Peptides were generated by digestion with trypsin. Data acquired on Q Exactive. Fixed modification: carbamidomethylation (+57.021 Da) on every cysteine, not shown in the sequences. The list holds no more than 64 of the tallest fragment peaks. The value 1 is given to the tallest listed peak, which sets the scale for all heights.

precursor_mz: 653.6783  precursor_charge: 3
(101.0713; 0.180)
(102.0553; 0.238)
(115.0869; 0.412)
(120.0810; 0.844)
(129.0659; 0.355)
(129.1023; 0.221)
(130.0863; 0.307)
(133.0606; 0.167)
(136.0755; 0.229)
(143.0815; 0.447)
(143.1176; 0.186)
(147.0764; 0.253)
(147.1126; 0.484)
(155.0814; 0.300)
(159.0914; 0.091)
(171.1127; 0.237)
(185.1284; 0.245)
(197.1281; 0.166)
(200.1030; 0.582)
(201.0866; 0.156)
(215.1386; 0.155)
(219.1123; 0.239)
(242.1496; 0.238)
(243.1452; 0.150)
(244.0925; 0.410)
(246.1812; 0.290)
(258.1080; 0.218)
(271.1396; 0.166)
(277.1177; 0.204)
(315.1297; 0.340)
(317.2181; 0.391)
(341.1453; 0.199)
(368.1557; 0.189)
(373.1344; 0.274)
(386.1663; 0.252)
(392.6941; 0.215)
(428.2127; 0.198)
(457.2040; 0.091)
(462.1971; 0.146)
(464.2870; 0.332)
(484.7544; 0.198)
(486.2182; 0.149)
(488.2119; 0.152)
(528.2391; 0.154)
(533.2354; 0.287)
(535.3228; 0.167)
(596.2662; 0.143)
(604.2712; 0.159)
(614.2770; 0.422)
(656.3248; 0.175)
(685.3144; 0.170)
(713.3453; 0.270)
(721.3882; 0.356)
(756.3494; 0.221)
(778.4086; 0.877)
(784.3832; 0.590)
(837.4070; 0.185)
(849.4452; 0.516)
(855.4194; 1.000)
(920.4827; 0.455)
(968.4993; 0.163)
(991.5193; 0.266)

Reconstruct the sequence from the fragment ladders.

With m/z 653.6783 and charge 3+, the precursor has a neutral mass of 1958.013 Da.

Series: y; read from: C-terminus; start: water plus a proton (19.018):
y1 147.1126: +128.0948 = K
y2 246.1812: +99.0686 = V
y3 317.2181: +71.0369 = A
y4 464.2870: +147.0689 = F
y5 535.3228: +71.0358 = A
y(n) 721.3882: +186.0654 = possibly W, or A + D, or E + G
y(n) 778.4086: +57.0204 = G
y(n) 849.4452: +71.0366 = A
y(n) 920.4827: +71.0375 = A
y(n) 991.5193: +71.0366 = A
Gap between the last y ion and the whole peptide (MH+): 967.50 = an unread stretch

The b ions, taken from the N-terminus, build up from a proton (1.007):
b(n) 129.0659: +128.0586 = possibly Q, or A + G
b(n) 200.1030: +71.0371 = A
b(n) 271.1396: +71.0366 = A
b(n) 386.1663: +115.0267 = D
b(n) 614.2770: +228.1107 = possibly D + L/I, or E + V, or M + P
b(n) 713.3453: +99.0683 = V
b(n) 784.3832: +71.0379 = A
b(n) 855.4194: +71.0362 = A
b(n) 968.4993: +113.0799 = L/I

These singly charged ions give only part of the sequence: (128.0586 Da)AAD(228.1107 Da)VAALAAAG(186.0654 Da)AFAVK. Mass does not tell L from I, so L stands for either.

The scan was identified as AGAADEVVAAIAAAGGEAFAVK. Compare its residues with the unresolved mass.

AG accounts for the 128.0586 gap (calc. 128.059).
EV accounts for the 228.1107 gap (calc. 228.111).
GE accounts for the 186.0654 gap (calc. 186.064).
Its calculated mass is 1958.011 Da, and the precursor gives 1958.013.

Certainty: 0.99
Marked peaks: b10+ = 855.4194, y8+ = 778.4086, imm(F) = 120.0810, b9+ = 784.3832, b3+ = 200.1030, y9+ = 849.4452, y1+ = 147.1126, y10+ = 920.4827, internal AA = 143.0815, b7+ = 614.2770, internal AA-CO = 115.0869, internal GGE = 244.0925, y3+ = 317.2181, y7+ = 721.3882, b2+ = 129.0659, internal GAAD = 315.1297, y4+ = 464.2870, y1-NH3+ = 130.0863, y2+ = 246.1812, b8+ = 713.3453, y11+ = 991.5193, b5+ = 386.1663, internal AI = 185.1284, internal AF = 219.1123, internal VAA = 242.1496, imm(E) = 102.0553, internal VA = 171.1127, y1-H2O+ = 129.1023, internal AAD = 258.1080, b5-H2O+ = 368.1557, internal VA-CO = 143.1176, b10-H2O+ = 837.4070, a2+ = 101.0713, y5+ = 535.3228, b4+ = 271.1396, b11+ = 968.4993, internal EA = 201.0866, a4+ = 243.1452, b7-H2O+ = 596.2662